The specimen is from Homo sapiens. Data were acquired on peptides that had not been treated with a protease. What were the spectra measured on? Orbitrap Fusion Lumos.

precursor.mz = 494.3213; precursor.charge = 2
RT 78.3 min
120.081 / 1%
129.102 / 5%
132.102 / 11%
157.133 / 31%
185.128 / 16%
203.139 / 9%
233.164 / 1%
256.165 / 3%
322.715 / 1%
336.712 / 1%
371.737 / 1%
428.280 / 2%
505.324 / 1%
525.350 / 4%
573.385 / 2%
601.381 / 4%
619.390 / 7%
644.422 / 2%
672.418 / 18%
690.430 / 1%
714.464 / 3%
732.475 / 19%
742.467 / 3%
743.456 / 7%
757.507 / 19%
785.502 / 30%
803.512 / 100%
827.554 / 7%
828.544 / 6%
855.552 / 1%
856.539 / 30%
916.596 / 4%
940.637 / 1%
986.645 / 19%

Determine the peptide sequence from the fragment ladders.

In neutral form, the 2+ precursor at m/z 494.3213 has a mass of 986.628 Da.

y ladder (C-terminus first), start = water + proton (19.018):
y1 132.102: +113.084 = L/I
y2 203.139: +71.037 = A
y? 619.390: +416.251 = an unresolved gap
y? 732.475: +113.085 = L/I
y? 803.512: +71.037 = A
y? 916.596: +113.084 = L/I
Spacing between the final y ion and MH+: 71.04 = A

b series read N-terminus first; origin at a proton (1.007):
b2 185.128: +184.121 = a gap (could be A + L/I, in either order)
b3 256.165: +71.037 = A
b5 525.350: +269.185 = a gap (could be L/I + R, in either order)
b6 672.418: +147.068 = F
b7 785.502: +113.084 = L/I
b8 856.539: +71.037 = A
From the final b ion to the full peptide (MH+, water subtracted): 113.09 = L/I

b 525.350 plus y 619.390 differs from the neutral mass plus two protons by 156.10 = R

The peptide matched here is ALALRFLAL; its mass is calculated as 986.628 Da. Caveat: nothing in these steps tells L from I.

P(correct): 99%
Fragment ions: {"imm. F": 120.081, "y1": 132.102, "a2": 157.133, "b2": 185.128, "y2": 203.139, "b3": 256.165, "b6 2+": 336.712, "b5": 525.350, "y5": 619.390, "a6": 644.422, "b6": 672.418, "y6": 732.475, "a7": 757.507, "b7": 785.502, "y7": 803.512, "a8": 828.544, "b8": 856.539, "y8": 916.596}